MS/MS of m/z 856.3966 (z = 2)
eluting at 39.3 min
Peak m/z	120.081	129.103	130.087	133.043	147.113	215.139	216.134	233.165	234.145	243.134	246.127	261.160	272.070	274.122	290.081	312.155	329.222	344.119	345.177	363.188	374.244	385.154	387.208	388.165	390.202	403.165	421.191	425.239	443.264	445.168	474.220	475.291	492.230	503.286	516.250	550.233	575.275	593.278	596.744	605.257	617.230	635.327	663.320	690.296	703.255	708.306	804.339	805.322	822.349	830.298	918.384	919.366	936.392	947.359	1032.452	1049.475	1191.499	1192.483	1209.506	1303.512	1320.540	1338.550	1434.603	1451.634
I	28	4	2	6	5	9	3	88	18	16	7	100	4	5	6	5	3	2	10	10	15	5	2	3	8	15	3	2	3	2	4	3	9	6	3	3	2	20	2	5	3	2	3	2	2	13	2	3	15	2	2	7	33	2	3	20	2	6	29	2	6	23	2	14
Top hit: LFLEC[Carbamidomethyl]LNNDTEESK
Confidence in the match: high, 99%
Mods: carbamidomethylation on C5
Chemical formula: C72H114N18O28S
Calculated mass: 1710.7771 Da
Precursor mass error: +0.9 ppm
Cleavages seen: 12 of 13
Observed mass: 1710.779 Da
Residues the ladder does not order: L1-F2
Annotation: 120.081: immonium F; 129.103: y1-H2O; 130.087: y1-NH3; 133.043: immonium C(cam); 147.113: y1; 215.139: LE-CO internal; 216.134: y2-H2O; 233.165: a2; 234.145: y2; 243.134: LE internal; 246.127: C[Carbamidomethyl]L-CO internal; 261.160: b2; 272.070: EC[Carbamidomethyl]-H2O internal; 274.122: C[Carbamidomethyl]L internal; 290.081: EC[Carbamidomethyl] internal; 344.119: NND internal; 345.177: y3-H2O; 363.188: y3; 374.244: b3; 388.165: C[Carbamidomethyl]LN internal; 390.202: FLE internal; 403.165: y7-NH3^2; 445.168: NNDT internal; 474.220: y4-H2O; 475.291: a4; 492.230: y4; 503.286: b4; 516.250: LEC[Carbamidomethyl]L internal; 550.233: FLEC[Carbamidomethyl] internal; 593.278: y5; 596.744: y10-NH3^2; 605.257: y10^2; 635.327: a5; 663.320: b5; 690.296: y6-H2O; 708.306: y6; 804.339: y7-H2O; 805.322: y7-NH3; 822.349: y7; 918.384: y8-H2O; 919.366: y8-NH3; 936.392: y8; 1032.452: y9-NH3; 1049.475: y9; 1191.499: y10-H2O; 1192.483: y10-NH3; 1209.506: y10; 1320.540: y11-H2O; 1338.550: y11; 1434.603: y12-NH3; 1451.634: y12

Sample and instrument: Sample conditions: run type: standard. Peptides were fragmented with HCD. The sample consists of synthetic peptides.